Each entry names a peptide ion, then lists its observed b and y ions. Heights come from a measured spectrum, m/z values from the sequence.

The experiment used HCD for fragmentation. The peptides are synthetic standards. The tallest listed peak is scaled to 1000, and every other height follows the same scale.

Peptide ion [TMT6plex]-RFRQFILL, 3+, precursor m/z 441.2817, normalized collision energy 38
<132.102, 347> <y1>
<193.639, 67> <b1++>
<245.186, 120> <y2>
<345.224, 240> <b3++>
<395.253, 53> <y6++>
<409.253, 227> <b4++>
<468.787, 1000> <y7++>
<482.788, 960> <b5++>
<539.330, 427> <b6++>
<595.872, 53> <b7++>

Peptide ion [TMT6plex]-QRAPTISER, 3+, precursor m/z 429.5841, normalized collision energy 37
<175.119, 1000> <y1>
<257.669, 370> <b2++>
<293.187, 50> <b3++>
<304.162, 60> <y2>
<351.693, 70> <y6++>
<358.229, 280> <b1>
<391.194, 360> <y3>
<448.779, 70> <b6++>
<492.295, 80> <b7++>
<504.278, 300> <y4>
<556.817, 120> <b8++>
<605.325, 330> <y5>
<702.378, 500> <y6>
<773.415, 180> <y7>
<783.467, 50> <b5>
<929.516, 30> <y8>

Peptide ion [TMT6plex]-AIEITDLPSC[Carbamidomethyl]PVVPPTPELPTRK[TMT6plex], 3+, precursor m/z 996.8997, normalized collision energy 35
<301.207, 60> <b1>
<365.742, 10> <y4++>
<376.276, 70> <y1>
<414.291, 70> <b2>
<422.284, 40> <y5++>
<535.332, 50> <y7++>
<543.334, 180> <b3>
<585.856, 20> <y8++>
<634.382, 100> <y9++>
<656.418, 150> <b4>
<682.909, 830> <y10++>
<730.477, 40> <y4>
<732.443, 70> <y11++>
<757.466, 80> <b5>
<830.503, 40> <y13++>
<843.561, 80> <y5>
<872.493, 880> <b6>
<910.519, 20> <y14++>
<985.577, 940> <b7>
<1002.561, 30> <y16++>
<1069.657, 120> <y7>
<1082.630, 20> <b8>
<1169.661, 90> <b9>
<1170.704, 70> <y8>
<1267.757, 190> <y9>
<1329.692, 130> <b10>
<1364.810, 1000> <y10>
<1463.878, 70> <y11>
<1525.813, 30> <b12>
<1562.947, 20> <y12>
<1624.882, 20> <b13>
<1660.000, 50> <y13>

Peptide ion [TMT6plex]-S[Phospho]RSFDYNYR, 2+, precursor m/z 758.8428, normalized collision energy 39
<175.119, 450> <y1>
<338.182, 80> <y2>
<452.225, 60> <y3>
<560.762, 20> <y8++>
<615.289, 1000> <y4>
<730.315, 70> <y5>
<877.384, 60> <y6>
<964.416, 150> <y7>

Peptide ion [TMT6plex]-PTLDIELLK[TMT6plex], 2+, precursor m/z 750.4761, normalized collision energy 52
<327.223, 40> <b1>
<376.276, 390> <y1>
<428.271, 440> <b2>
<489.360, 140> <y2>
<541.355, 130> <b3>
<602.444, 70> <y3>
<656.382, 1000> <b4>
<731.486, 30> <y4>
<769.466, 110> <b5>
<844.570, 30> <y5>
<898.508, 110> <b6>

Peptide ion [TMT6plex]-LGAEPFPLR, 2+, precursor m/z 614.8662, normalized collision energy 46
<175.119, 710> <y1>
<288.203, 30> <y2>
<343.254, 210> <b1>
<385.256, 230> <y3>
<400.276, 340> <b2>
<415.232, 20> <y7++>
<471.313, 530> <b3>
<532.324, 40> <y4>
<600.355, 1000> <b4>
<629.377, 510> <y5>
<697.408, 170> <b5>
<758.420, 10> <y6>
<829.457, 20> <y7>
<844.477, 110> <b6>
<886.478, 90> <y8>

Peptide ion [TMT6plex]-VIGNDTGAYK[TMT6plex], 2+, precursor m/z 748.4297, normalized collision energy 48
<329.239, 1000> <b1>
<376.276, 360> <y1>
<442.323, 210> <b2>
<499.344, 100> <b3>
<539.339, 190> <y2>
<610.376, 60> <y3>
<613.387, 70> <b4>
<667.398, 110> <y4>
<728.414, 160> <b5>
<768.445, 90> <y5>
<829.462, 40> <b6>
<886.483, 60> <b7>
<957.520, 20> <b8>
<1054.537, 20> <y8>
<1167.621, 10> <y9>

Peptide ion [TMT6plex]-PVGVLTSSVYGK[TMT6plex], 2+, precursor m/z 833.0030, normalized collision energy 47
<327.223, 110> <b1>
<376.276, 270> <y1>
<426.291, 450> <b2>
<433.297, 360> <y2>
<483.313, 1000> <b3>
<582.381, 490> <b4>
<596.361, 260> <y3>
<695.465, 210> <b5>
<782.461, 40> <y5>
<796.513, 80> <b6>
<869.493, 60> <y6>
<883.545, 50> <b7>
<970.577, 50> <b8>
<1083.625, 20> <y8>

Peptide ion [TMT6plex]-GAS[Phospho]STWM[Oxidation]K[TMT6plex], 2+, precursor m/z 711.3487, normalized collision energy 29
<287.192, 340> <b1>
<358.229, 560> <b2>
<376.276, 1000> <y1>
<523.311, 320> <y2>
<525.227, 210> <b3>
<709.390, 340> <y3>
<713.307, 100> <b5>
<810.438, 170> <y4>
<897.470, 490> <y5>
<1046.422, 140> <b7>
<1064.469, 100> <y6>

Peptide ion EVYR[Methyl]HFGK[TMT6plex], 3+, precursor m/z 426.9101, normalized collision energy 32
<229.118, 30> <b2>
<290.686, 70> <y3++>
<350.182, 60> <b5++>
<359.216, 150> <y4++>
<376.276, 160> <y1>
<433.297, 1000> <y2>
<444.274, 150> <y5++>
<525.806, 950> <y6++>
<562.298, 100> <b4>
<575.340, 230> <y7++>
<580.366, 320> <y3>
<699.357, 100> <b5>
<717.424, 40> <y4>